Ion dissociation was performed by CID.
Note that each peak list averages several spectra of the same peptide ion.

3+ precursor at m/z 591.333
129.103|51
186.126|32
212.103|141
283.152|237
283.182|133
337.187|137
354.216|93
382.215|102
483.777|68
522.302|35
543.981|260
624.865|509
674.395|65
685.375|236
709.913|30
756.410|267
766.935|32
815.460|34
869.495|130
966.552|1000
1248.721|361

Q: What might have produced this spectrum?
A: AAPNAVPGKPLAYYALR
Reliability: 99%
Runners-up: none in contention

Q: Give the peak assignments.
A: GK internal (186.126) | PN internal (212.103) | PGK internal (283.182) | PNAV internal (382.215) | y8++ (483.777) | y4 (522.302) | y15+++ (543.981) | y11++ (624.865) | y12++ (674.395) | y5 (685.375) | y13++ (709.913) | y6 (756.410) | y14++ (766.935) | y15++ (815.460) | y7 (869.495) | y8 (966.552) | y11 (1248.721)